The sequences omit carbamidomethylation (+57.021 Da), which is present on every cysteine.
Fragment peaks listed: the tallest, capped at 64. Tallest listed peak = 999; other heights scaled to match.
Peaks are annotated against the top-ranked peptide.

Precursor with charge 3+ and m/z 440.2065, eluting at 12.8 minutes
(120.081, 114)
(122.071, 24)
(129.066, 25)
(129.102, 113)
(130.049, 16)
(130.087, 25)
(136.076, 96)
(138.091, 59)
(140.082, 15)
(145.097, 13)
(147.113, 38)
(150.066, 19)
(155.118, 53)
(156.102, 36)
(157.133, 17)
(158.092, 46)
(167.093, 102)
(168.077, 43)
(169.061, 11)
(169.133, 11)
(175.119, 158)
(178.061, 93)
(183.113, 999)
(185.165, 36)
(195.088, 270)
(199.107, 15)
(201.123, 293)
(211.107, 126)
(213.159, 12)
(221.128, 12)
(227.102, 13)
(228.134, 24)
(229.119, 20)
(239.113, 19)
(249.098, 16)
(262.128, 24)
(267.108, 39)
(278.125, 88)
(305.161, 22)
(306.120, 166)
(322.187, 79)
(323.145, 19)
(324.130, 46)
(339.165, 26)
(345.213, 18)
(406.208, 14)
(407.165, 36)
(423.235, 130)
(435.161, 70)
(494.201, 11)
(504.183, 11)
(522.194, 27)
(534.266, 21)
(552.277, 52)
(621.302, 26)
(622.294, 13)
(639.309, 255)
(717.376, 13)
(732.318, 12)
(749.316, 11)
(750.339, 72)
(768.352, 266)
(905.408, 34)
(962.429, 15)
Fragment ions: 201.123 a2, 768.352 y6, 639.309 y5, 306.120 internal GHE-H2O, 175.119 y1, 423.235 y3, 211.107 b2-H2O, 120.081 immonium F, 322.187 y2, 750.339 y6-H2O, 552.277 y4, 158.092 y1-NH3, 324.130 internal GHE, 905.408 y7, 621.302 y5-H2O, 339.165 b3-H2O, 305.161 y2-NH3, 534.266 y4-H2O, 229.119 b2, 323.145 internal QGH, 962.429 y8, 406.208 y3-NH3, 749.316 b7-H2O
Best hit: EVQGHESETFR, 0.99
PTMs: none | Formula: C55H83N17O21 | Monoisotopic mass: 1317.5949 Da | Protein: Villin-1 (VIL1, P02640) | Residues: 98-108 | Taxon: Gallus gallus | Order taken from the database: E1-V2

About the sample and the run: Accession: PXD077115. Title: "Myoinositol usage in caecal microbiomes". The sample analysed here came from Gallus gallus. Culture cell pellets washed in PBS, lysed in SDS buffer, SDS-PAGE with in-gel trypsin digestion, C18 stage-tip cleanup; label-free LC-MS/MS on Orbitrap; protein-SIP analysis with Sipros4. Sample details: material: enrichment culture cell pellet from caecal digesta; treatment: 13C-labelled myo-inositol, 1 mM; dose: 1 mM; time: 8 hour incubation; medium: anaerobic minimal medium, 39 °C. The protease here was trypsin. Fragmentation was carried out by HCD, with Q Exactive HF as the instrument.